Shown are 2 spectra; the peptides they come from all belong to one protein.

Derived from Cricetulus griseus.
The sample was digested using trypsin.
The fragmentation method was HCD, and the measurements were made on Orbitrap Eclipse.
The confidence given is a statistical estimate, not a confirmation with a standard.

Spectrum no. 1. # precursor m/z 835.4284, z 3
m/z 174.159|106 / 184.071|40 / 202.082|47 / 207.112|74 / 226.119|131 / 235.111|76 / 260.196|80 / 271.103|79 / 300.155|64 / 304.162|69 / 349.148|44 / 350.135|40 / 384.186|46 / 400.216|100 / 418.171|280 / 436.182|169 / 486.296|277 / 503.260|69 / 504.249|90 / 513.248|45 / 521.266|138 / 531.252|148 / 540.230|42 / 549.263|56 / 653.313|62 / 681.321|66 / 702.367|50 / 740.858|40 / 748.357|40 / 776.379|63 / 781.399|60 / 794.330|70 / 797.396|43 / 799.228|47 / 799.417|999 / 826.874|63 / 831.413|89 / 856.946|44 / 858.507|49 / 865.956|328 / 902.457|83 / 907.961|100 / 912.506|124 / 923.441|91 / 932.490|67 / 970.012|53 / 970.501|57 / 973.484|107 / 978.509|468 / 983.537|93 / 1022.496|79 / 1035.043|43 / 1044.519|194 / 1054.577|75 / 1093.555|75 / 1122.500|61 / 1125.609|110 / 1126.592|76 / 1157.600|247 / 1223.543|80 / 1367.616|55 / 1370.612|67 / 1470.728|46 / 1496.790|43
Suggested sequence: FSNSIPQPHTGNVAAAIPSEPELK (very high, 99%)
Interpreted peaks:
184.07,int. SN-H2O
202.08,int. SN
207.11,a2
226.12,int. PQ
235.11,b2
260.20,y2
349.15,b3
400.22,y7++
418.17,b4-H2O
436.18,b4
486.30,y4
521.27,a5
531.25,b5-H2O
540.23,int. PSEPE
549.26,b5
653.31,int. PSEPEL
681.32,b13-H2O++
702.37,y6
781.40,y7-H2O
799.42,y7
856.95,y17-H2O++
865.96,y17++
912.51,y8
970.01,y19-NH3++
978.51,y19++
983.54,y9
1035.04,y20++
1054.58,y10
1125.61,y11
1126.59,y22-H2O++
1496.79,y15
Looks chimeric with: VAEFTTNLMEEEEK [z=2] - b3 300.16, y9 1122.50, y10 1223.54, y11 1370.61

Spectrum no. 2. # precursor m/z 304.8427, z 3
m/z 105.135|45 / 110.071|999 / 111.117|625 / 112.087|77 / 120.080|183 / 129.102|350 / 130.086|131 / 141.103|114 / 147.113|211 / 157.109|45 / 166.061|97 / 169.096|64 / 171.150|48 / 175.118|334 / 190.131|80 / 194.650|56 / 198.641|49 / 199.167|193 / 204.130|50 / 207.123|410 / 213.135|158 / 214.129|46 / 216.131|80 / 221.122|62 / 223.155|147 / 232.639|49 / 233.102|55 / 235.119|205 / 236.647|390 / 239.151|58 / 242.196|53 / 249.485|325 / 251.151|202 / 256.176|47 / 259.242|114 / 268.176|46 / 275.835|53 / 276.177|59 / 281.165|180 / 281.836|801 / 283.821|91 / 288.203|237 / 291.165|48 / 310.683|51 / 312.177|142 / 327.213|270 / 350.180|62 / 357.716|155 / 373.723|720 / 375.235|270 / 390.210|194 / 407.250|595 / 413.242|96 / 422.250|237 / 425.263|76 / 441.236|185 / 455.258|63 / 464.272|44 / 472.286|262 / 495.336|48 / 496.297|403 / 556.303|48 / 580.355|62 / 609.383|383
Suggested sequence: RFHPSLR (high, 95%)
Interpreted peaks:
110.07,immonium H
112.09,immonium R-NH3
120.08,immonium F
157.11,y1-H2O
175.12,y1
221.12,b3++
236.65,y4++
276.18,a2
288.20,y2
375.24,y3
413.24,a3
441.24,b3
455.26,y4-NH3
472.29,y4

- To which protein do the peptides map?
  Nucleolar protein 1 (Nop2, G3GUM9).

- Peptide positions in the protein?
  RFHPSLR (540-546), FSNSIPQPHTGNVAAAIPSEPELK (569-592).

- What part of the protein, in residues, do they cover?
  Coverage by residue: 31 of 790 (4%).